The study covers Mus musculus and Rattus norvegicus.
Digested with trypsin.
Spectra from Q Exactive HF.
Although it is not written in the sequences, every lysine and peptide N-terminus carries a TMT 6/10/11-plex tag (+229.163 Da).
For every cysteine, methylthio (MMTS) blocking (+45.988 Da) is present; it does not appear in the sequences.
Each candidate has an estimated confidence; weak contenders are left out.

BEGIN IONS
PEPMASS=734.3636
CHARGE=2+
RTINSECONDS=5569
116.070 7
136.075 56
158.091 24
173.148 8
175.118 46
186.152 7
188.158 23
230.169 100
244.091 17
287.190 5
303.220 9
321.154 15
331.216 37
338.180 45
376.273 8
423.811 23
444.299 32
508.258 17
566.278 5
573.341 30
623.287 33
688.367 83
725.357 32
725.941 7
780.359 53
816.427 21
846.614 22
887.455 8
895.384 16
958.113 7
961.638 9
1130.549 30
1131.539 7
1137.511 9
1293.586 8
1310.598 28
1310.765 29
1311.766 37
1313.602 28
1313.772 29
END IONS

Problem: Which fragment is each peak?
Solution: y(1) 175.118; y(2) 338.180; y(6) 780.359; y(7) 895.384; y(9) 1137.511; b(1) 331.216; b(2) 444.299; b(3) 573.341; b(4) 688.367; b(5) 816.427; b(6) 887.455; b(8) 1130.549; y(1)-NH3 158.091; y(2)-NH3 321.154; a(1) 303.220; parent-H2O++ 725.357; int DQ 244.091; immonium Y 136.075; cleaved tag 230.169

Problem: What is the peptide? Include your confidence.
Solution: TLEDQANEYR
Confidence: 99%

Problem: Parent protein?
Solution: Myosin-6 (Myh6, Q02566, Mus musculus), residues 1253 to 1262; it is shared, with other genes numbering 2.